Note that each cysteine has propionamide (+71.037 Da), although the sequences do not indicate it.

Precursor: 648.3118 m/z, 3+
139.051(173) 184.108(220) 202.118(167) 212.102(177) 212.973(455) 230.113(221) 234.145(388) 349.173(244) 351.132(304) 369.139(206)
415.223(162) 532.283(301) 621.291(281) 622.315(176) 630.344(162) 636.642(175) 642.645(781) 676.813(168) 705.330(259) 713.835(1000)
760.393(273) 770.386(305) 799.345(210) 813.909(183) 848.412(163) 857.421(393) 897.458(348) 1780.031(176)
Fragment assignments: 532.283 -> y5, 760.393 -> y7, 897.458 -> y8, 621.291 -> y11^2+, 713.835 -> y13^2+, 770.386 -> y14^2+, 813.909 -> y15^2+, 857.421 -> y16^2+, 230.113 -> b2, 676.813 -> y12-17^2+, 705.330 -> y13-17^2+, 848.412 -> y16-18^2+, 212.102 -> b2-18, 799.345 -> b8-18, 202.118 -> a2, 642.645 -> precursor-17^3+
Hits:
  QTSSLGQDTQHLDGQATR (prob. 90%)
Chemical formula: C77H127N27O32
Theoretical neutral mass: 1941.9140 Da
Precursor mass error: -0.2 ppm
Bonds covered: 8 of 17
Protein match: Laminin subunit alpha-5 (LAMA5, A0A3Q1MA79)
Residues: 2230-2247
Species: Bos taurus
Measured neutral mass: 1941.914 Da
Residues whose order the peaks leave open: Q1-T2, G6-Q7, D8-Q10, L12-D13, G14-R18

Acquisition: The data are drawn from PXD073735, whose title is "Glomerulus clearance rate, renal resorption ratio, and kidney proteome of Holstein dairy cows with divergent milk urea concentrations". Species sampled: Bos taurus. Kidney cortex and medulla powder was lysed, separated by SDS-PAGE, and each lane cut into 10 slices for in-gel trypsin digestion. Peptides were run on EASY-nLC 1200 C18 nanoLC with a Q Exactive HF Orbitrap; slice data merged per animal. Recorded for this sample: strain: German Holstein; material: kidney cortex and medulla; medium: total mixed ration, 15% crude protein. Peptides were produced with trypsin as the protease. Spectra were acquired on Q Exactive HF.